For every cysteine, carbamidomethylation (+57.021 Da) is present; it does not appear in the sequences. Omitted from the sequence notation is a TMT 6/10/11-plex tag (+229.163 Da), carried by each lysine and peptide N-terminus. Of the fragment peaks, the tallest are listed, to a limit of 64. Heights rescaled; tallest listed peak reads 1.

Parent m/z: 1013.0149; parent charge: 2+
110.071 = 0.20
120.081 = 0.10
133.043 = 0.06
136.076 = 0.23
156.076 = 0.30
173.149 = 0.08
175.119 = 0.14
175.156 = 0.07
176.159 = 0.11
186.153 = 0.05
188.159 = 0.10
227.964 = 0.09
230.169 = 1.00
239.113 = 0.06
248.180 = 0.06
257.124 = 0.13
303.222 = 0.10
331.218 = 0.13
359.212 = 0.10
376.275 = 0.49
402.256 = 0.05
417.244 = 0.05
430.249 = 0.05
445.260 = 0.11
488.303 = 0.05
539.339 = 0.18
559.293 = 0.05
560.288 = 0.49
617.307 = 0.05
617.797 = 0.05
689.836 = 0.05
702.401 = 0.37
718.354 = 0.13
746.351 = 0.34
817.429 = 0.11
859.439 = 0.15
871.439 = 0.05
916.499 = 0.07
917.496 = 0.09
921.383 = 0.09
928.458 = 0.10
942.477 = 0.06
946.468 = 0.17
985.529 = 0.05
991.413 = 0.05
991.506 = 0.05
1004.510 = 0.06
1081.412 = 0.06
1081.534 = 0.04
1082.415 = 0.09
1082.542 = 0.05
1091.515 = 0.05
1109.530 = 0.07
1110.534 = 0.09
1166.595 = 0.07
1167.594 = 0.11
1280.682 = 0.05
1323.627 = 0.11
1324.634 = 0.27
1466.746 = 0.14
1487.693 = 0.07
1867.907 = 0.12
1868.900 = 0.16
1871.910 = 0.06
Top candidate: TNDGEISYVDYYK
Probability correct: 0.99
Modifications: only the fixed ones
Chemical formula: C86[13C]8H139N17[15N]2O30
Theoretical neutral mass: 2024.0144 Da
Error: +0.4 ppm
Matched intensity: 57%
Backbone bonds with an ion: 12 of 12
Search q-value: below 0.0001
Source protein: Protein aubergine (aub, O76922)
Taxon: Drosophila melanogaster
Precursor neutral mass: 2024.015 Da
Order not shown by the fragments: none
Ion assignments: 136.076 -> imm Y | 230.169 -> tag ion | 303.222 -> a1 | 331.218 -> b1 | 376.275 -> y1 | 445.260 -> b2 | 539.339 -> y2 | 560.288 -> b3 | 617.307 -> b4 | 702.401 -> y3 | 718.354 -> a5 | 746.351 -> b5 | 817.429 -> y4 | 859.439 -> b6 | 916.499 -> y5 | 928.458 -> b7-18 | 946.468 -> b7 | 1004.510 -> precursor-17^2 | 1081.534 -> a8 | 1082.542 -> a8 13C | 1091.515 -> b8-18 | 1109.530 -> b8 | 1110.534 -> b8 13C | 1166.595 -> y7 | 1323.627 -> b10

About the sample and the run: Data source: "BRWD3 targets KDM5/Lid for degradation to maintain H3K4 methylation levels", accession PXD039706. Source species: Drosophila melanogaster. Recorded for this sample: material: embryos; time: 18-24 h after egg laying; extract: anti-HA immunoprecipitation; mixed conditions: BRWD3-HA IP and Oregon-R control IP, 3 replicates each. The protease used was trypsin. Fragmentation by HCD; spectra measured on Orbitrap Fusion.